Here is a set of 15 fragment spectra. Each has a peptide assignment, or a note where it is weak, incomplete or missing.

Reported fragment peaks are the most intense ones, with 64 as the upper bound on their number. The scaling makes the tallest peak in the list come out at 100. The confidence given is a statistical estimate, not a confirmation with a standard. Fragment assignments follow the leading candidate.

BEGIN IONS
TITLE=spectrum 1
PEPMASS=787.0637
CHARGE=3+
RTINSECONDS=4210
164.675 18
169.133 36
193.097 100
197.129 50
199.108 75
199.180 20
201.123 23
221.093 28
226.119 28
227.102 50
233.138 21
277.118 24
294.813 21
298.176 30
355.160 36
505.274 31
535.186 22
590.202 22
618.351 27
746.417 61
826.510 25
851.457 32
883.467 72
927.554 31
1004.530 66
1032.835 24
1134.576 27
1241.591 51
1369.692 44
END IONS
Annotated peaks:
193.097 a2
221.093 b2
298.176 PVT internal
505.274 y5
746.417 y8
883.467 y16++
1241.591 y11
1369.692 y12
Best hit: GYFPEPVTVKW(+31.99)NYGALSSGVR
ID confidence: low, 40%

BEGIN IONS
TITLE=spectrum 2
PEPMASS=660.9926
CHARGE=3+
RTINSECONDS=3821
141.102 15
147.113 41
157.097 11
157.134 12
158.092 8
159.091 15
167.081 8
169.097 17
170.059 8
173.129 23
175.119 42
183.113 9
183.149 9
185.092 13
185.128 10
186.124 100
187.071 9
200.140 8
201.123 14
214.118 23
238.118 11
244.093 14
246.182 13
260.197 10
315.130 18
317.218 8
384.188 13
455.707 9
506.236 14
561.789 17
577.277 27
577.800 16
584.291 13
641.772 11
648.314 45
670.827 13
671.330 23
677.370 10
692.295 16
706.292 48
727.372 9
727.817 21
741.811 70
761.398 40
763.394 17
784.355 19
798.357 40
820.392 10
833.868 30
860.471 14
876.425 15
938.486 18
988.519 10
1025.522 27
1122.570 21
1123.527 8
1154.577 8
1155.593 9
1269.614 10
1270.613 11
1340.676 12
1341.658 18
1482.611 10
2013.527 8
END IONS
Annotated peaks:
147.113 y1
186.124 a2
214.118 b2
260.197 y2
315.130 QDA internal
577.800 y10++
670.827 y12++
727.372 y13++
820.392 y15++
1154.577 y10
1269.614 y11
1270.613 y11 13C
1340.676 y12
Best hit: NVQDAIADAEQRGEH(+15.99)ALK
ID confidence: very low, 35%

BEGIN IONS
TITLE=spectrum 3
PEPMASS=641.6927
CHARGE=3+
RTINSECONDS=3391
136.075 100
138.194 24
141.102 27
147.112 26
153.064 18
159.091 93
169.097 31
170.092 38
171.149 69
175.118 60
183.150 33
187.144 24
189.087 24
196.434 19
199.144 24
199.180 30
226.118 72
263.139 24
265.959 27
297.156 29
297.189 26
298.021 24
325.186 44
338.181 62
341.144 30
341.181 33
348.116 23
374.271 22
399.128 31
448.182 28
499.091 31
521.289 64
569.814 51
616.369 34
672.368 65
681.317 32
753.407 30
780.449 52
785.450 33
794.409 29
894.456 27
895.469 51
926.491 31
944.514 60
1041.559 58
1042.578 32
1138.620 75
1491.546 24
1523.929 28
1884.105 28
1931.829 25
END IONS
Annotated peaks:
136.075 imm(Y)
141.102 a2
147.112 y1
169.097 b2
297.156 b3
325.186 PQV internal
521.289 y9++
569.814 y10++
672.368 b6
785.450 b7
926.491 y8-H2O
944.514 y8
1041.559 y9
1138.620 y10
Best hit: APQVYILPPP(+15.99)AEQLSRK
ID confidence: very low, 35%

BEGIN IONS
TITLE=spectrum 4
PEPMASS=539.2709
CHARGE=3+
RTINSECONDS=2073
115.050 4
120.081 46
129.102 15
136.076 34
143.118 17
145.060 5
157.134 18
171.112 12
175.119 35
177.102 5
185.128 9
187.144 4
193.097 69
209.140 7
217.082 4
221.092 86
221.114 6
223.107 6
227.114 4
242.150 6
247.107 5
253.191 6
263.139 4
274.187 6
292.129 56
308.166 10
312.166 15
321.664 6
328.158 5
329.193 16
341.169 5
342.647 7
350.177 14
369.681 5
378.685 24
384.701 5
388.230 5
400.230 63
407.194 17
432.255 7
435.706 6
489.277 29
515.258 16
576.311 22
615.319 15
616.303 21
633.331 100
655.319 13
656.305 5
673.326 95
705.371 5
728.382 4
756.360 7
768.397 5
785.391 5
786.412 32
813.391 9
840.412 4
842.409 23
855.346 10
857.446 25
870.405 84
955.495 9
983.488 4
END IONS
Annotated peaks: nothing assigned
Best hit: no peptide assigned

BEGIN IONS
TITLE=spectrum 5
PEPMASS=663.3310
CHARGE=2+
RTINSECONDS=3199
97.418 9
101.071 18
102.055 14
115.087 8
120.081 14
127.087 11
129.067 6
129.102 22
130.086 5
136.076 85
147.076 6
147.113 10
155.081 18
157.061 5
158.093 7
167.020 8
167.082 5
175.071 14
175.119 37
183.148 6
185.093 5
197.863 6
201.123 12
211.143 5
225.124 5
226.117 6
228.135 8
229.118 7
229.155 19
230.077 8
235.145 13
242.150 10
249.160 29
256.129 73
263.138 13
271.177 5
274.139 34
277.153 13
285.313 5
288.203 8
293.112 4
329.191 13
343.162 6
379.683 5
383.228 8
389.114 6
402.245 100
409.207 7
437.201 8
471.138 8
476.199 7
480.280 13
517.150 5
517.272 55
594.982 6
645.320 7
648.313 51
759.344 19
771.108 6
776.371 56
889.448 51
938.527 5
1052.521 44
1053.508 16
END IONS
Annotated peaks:
101.071 imm(Q)
136.076 imm(Y)
147.076 a2
157.061 b2-H2O
158.093 y1-NH3
175.071 b2
175.119 y1
228.135 NL internal
230.077 N(+0.98)N internal
235.145 VY-CO internal
242.150 LQ internal
249.160 YL-CO internal
256.129 b3-H2O
263.138 VY internal
271.177 y2-NH3
274.139 b3
277.153 YL internal
288.203 y2
343.162 N(+0.98)NL internal
402.245 y3
409.207 a4
437.201 b4
517.272 y4
648.313 y5
759.344 y6-NH3
776.371 y6
889.448 y7
1052.521 y8
Best hit: SSVYLQMN(+0.98)NLR
ID confidence: fairly high, 95%
Molecular formula: C56H92N16O19S; Error: +2.2 ppm

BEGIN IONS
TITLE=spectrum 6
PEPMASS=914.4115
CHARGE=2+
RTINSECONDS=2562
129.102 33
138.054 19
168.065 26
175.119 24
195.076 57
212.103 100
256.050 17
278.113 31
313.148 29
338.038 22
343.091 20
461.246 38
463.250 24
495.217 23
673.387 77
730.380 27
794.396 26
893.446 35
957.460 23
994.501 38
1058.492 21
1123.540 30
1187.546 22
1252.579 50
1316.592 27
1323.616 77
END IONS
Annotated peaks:
175.119 y1
195.076 b2-NH3
212.103 b2
313.148 b3
461.246 y4
495.217 b5-NH3
794.396 y7
893.446 y8-CH4SO
957.460 y8
994.501 y9-CH4SO
1058.492 y9
1123.540 y10-CH4SO
1187.546 y10
1252.579 y11-CH4SO
1316.592 y11
1323.616 y12-CH4SO
Best hit: NPTQAEETYSM(+15.99)VTANR
ID confidence: high, 99%
Molecular formula: C74H118N22O30S; Error: -1.1 ppm; Source protein: Photosystem II D2 protein (psbD, P56761); Residues: 237-252; Protein's organism: Arabidopsis thaliana

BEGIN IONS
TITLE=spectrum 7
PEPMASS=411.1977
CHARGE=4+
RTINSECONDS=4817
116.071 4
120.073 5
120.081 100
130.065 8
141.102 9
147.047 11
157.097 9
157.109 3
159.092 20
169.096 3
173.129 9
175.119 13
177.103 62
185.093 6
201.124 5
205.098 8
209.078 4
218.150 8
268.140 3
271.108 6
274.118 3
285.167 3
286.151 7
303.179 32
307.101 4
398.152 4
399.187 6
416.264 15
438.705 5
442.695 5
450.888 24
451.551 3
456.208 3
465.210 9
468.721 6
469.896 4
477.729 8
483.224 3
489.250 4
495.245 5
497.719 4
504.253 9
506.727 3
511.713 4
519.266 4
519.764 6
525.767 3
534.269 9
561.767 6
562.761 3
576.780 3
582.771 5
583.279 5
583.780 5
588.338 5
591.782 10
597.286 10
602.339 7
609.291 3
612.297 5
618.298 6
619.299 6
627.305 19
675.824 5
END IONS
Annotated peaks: nothing assigned
Best hit: no peptide assigned

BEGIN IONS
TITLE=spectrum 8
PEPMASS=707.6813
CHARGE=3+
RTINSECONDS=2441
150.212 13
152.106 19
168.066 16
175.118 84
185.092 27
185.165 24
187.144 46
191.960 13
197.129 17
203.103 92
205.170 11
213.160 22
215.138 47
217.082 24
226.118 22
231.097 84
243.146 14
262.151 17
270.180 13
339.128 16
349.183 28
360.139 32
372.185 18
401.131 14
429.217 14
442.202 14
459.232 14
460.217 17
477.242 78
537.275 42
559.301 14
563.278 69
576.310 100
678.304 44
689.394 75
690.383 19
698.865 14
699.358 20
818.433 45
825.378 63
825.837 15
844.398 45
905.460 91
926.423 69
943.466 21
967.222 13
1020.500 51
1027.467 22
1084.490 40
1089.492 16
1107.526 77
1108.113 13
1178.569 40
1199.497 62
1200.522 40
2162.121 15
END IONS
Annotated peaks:
175.118 y1
185.165 LV-CO internal
203.103 a2
213.160 LV internal
217.082 SE internal
231.097 b2
243.146 NK internal
262.151 y2
349.183 y3
360.139 b3
372.185 NKE internal
459.232 y4-H2O
460.217 y4-NH3
477.242 y4
576.310 y5
689.394 y6
818.433 y7
844.398 b7
905.460 y8
943.466 b8
1020.500 y9
1107.526 y10
1178.569 y11
Best hit: TEELNKEVASN(+0.98)SELVQSSR
ID confidence: high, 99%
Molecular formula: C86H145N25O37; Error: -0.6 ppm; Source protein: Keratin, type I cytoskeletal 16 (KRT16, P08779); Residues: 312-330; Protein's organism: Homo sapiens

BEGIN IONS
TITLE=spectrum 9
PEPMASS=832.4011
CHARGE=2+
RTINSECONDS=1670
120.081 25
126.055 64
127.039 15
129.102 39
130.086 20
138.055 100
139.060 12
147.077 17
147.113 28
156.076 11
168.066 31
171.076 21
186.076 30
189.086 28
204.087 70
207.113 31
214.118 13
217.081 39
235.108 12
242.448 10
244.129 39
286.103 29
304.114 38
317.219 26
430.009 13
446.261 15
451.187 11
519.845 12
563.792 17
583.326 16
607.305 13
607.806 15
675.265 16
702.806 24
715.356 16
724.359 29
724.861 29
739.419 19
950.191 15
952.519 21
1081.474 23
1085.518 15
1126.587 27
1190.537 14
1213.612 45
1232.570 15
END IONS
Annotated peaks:
120.081 imm(F)
129.102 y1-H2O
130.086 y1-NH3
147.113 y1
189.086 a2
207.113 SF-CO internal
214.118 NV internal
217.081 b2
235.108 SF internal
286.103 b3-H2O
304.114 b3
317.219 y3
446.261 y4
451.187 b4
563.792 y9++
583.326 y5
607.305 y10++
607.806 y10++ 13C
702.806 b12++
715.356 y12-H2O++
724.359 y12++
724.861 y12++ 13C
739.419 y6
1081.474 b9
1126.587 y9
1213.612 y10
Best hit: TDSFSC(+71.04)NVRHEGLK
ID confidence: low, 40%

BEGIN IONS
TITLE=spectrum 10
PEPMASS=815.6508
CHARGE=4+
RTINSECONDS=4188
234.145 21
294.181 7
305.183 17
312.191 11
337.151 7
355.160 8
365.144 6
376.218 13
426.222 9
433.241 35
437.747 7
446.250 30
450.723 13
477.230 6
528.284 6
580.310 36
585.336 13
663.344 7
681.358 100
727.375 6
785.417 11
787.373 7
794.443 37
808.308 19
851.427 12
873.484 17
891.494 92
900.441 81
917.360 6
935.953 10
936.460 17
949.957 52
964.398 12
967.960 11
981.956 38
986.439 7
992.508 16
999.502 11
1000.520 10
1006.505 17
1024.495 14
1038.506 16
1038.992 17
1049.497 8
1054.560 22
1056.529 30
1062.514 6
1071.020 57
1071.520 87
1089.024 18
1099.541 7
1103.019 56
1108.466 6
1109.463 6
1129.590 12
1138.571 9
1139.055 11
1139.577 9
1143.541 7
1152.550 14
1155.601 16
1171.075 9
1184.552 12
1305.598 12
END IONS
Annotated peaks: nothing assigned
Best hit: none found

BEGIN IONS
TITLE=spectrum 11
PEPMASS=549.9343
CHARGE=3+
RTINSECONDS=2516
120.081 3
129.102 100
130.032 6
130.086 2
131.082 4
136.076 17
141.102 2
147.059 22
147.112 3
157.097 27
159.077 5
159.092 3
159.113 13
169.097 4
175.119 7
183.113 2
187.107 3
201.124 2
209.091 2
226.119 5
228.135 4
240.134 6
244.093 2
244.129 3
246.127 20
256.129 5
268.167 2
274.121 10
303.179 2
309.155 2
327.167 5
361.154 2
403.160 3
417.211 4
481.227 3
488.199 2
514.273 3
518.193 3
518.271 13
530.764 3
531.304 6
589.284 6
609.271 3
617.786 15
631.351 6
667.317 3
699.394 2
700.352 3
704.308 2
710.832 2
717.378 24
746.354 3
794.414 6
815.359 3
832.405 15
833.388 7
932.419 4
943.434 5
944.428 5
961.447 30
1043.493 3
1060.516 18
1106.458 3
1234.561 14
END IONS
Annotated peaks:
129.102 a2
130.086 y1-NH3
131.082 AS-CO internal
147.112 y1
157.097 b2
159.077 AS internal
159.092 imm(W)
159.113 SV-CO internal
169.097 SV-H2O internal
187.107 SV internal
228.135 b3
246.127 VC(+71.04)-CO internal
274.121 VC(+71.04) internal
361.154 SVC(+71.04) internal
481.227 y7++
514.273 y4-NH3
518.193 C(+71.04)VED internal
530.764 y8++
531.304 y4
609.271 y9-NH3++
617.786 y9++
667.317 y10++
700.352 y5-NH3
710.832 y11++
717.378 y5
746.354 y12++
832.405 y6
943.434 y7-H2O
944.428 y7-NH3
961.447 y7
1043.493 y8-NH3
1060.516 y8
1234.561 y9
Best hit: GVASVC(+71.04)VEDWNNRK
ID confidence: fairly high, 90%
Molecular formula: C69H110N22O23S; Error: -1.5 ppm

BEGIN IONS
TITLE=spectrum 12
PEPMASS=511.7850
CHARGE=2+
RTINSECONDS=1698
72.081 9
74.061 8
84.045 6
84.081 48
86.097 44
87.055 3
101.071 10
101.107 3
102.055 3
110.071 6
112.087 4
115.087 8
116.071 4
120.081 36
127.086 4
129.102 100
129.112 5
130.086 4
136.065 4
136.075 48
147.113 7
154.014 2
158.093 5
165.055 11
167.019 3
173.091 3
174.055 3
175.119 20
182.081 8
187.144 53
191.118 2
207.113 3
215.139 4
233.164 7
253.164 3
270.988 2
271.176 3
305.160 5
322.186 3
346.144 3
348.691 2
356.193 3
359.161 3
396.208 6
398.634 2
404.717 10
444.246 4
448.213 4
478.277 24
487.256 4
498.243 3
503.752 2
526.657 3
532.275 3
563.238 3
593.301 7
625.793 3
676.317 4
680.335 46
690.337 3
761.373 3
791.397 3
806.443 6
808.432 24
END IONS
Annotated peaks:
72.081 imm(V)
74.061 a1
84.081 imm(K-NH3)
86.097 imm(L/I)
101.107 imm(K)
112.087 imm(R-NH3)
120.081 imm(F)
129.112 imm(R)
158.093 y1-NH3
175.119 y1
187.144 a2
215.139 b2
305.160 y2-NH3
322.186 y2
396.208 y7-NH3++
404.717 y7++
444.246 LKSD internal
478.277 y4
593.301 y5
680.335 y6
791.397 y7-NH3
808.432 y7
Best hit: TLKSDGVFR
ID confidence: high, 99%
Molecular formula: C45H75N13O14; Error: -0.2 ppm; Source protein: Photosystem II CP47 reaction center protein (psbB, P56777); Residues: 436-444; Protein's organism: Arabidopsis thaliana

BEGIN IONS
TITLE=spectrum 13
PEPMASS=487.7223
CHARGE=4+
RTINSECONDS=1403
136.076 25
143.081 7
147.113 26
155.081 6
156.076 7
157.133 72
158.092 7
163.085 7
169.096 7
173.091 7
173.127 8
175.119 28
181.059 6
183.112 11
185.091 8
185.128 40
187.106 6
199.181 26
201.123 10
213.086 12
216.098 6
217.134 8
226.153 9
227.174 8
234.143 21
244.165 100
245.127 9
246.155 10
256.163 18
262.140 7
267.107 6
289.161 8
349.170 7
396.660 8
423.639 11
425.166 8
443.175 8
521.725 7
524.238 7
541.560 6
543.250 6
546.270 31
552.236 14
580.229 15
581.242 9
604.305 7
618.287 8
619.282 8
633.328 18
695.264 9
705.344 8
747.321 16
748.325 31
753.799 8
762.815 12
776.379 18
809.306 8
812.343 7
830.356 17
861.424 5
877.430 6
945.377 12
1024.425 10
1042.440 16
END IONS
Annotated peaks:
147.113 y1
157.133 a2
185.128 b2
234.143 y2
256.163 b3
349.170 y3
443.175 PDTE internal
521.725 y10++
543.250 y5
581.242 y11-H2O++
753.799 y14-H2O++
762.815 y14++
812.343 y8-H2O
830.356 y8
945.377 y9
1024.425 y10-H2O
1042.440 y10
Best hit: ALAAPDTEHPN(+0.98)GTEGHDSK
ID confidence: high, 99%
Molecular formula: C80H122N24O33; Error: -0.3 ppm; Source protein: Probable peroxygenase 3 (PXG3, O22788); Residues: 39-57; Protein's organism: Arabidopsis thaliana

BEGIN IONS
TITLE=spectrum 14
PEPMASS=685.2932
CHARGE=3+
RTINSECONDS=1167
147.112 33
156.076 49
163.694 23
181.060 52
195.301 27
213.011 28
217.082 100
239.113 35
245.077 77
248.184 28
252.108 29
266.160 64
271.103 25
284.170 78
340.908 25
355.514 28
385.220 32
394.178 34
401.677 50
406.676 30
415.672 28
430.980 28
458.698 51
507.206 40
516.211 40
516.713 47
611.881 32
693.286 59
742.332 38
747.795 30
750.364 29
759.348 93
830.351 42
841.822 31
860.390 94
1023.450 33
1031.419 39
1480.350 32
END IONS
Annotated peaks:
147.112 y1
217.082 a2
239.113 TH internal
245.077 b2
252.108 HN internal
266.160 y2-H2O
284.170 y2
385.220 y3
406.676 b6-H2O++
415.672 b6++
507.206 b8-H2O++
516.211 b8++
516.713 b8++ 13C
693.286 b5
742.332 y6-NH3
759.348 y6
830.351 b6
860.390 y7
1023.450 y8
1031.419 b8
Best hit: DEYERHNSYTC(+57.02)E(+14.02)ATHK
ID confidence: fairly high, 85%
Molecular formula: C85H124N26O32S; Error: -0.9 ppm

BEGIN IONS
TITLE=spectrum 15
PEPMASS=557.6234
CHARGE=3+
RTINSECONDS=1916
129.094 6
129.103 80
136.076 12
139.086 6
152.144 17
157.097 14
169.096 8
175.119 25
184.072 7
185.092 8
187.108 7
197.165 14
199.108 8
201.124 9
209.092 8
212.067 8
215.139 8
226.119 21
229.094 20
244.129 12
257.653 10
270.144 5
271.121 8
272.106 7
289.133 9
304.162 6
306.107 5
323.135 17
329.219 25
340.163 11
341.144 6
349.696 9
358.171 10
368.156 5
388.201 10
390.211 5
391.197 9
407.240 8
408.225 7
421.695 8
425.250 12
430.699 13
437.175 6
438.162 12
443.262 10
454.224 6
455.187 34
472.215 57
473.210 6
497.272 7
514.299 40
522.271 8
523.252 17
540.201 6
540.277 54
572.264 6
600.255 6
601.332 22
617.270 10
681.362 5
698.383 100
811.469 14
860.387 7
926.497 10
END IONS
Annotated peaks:
175.119 y1
257.653 y4++
271.121 b2-H2O
272.106 b2-NH3
289.133 b2
304.162 y2
349.696 y6++
358.171 NN(+0.98)K internal
388.201 b3
421.695 b7-H2O++
430.699 b7++
497.272 y4-NH3
514.299 y4
601.332 y5
617.270 b5
681.362 y6-NH3
698.383 y6
811.469 y7
860.387 b7
926.497 y8
Best hit: C(+57.02)KVNN(+0.98)KDLPSPIER
ID confidence: low, 55%
Other possibilities: C(+57.02)KVN(+0.98)NKDLPSPIER (low, 40%)

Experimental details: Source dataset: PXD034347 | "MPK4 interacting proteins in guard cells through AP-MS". The sample under study is from Arabidopsis thaliana. Conditions of this sample: treatment: bait: anti-FLAG immunoprecipitation; extract: anti-FLAG immunoprecipitate. Proteolysis: trypsin. Data were collected with HCD fragmentation on Q Exactive.